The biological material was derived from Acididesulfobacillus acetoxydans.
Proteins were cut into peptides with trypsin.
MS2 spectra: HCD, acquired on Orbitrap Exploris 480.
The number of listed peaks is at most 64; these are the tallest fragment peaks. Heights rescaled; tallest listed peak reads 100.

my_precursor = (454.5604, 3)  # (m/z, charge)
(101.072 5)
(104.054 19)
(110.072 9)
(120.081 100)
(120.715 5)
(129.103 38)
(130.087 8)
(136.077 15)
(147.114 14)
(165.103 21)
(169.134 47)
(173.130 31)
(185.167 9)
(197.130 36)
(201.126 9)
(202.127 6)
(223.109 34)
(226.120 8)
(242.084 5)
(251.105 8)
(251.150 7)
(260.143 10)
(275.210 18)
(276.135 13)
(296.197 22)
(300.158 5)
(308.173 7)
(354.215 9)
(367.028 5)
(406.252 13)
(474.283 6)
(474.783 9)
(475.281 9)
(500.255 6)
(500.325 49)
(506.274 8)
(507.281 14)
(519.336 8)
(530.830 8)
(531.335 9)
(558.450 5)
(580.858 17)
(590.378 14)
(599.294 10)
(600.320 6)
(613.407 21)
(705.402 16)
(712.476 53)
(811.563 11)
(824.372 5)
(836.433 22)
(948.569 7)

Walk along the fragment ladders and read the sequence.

A precursor at m/z 454.5604 with charge 3+ means a neutral mass of 1360.659 Da.

y ions, from the C-terminus, starting at water plus a proton (19.018):
y1 147.114: +128.096 = K
y2 275.210: +128.096 = K
y3 406.252: +131.042 = M
y4 519.336: +113.084 = L/I
y5 590.378: +71.042 = A
y6 705.402: +115.024 = D
y7 836.433: +131.031 = M
The gap from the last y ion to the whole peptide (MH+) is 525.23, which corresponds to an unread stretch

These steps get as far as <gap 525.23>MDALMKK, leaving the gaps open. Any L could be I.

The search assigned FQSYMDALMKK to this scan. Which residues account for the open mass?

525.23: FQSY, 525.222 by calculation
Peptide mass: 1360.652 Da (calculated).

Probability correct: 99%
Peak labels:
101.072  imm. Q
104.054  imm. M
120.081  imm. F
129.103  y1-H2O
130.087  y1-NH3
136.077  imm. Y
147.114  y1
275.210  y2
276.135  b2
300.158  int DAL
406.252  y3
500.255  y8++
519.336  y4
590.378  y5
599.294  y10-NH3++
705.402  y6
836.433  y7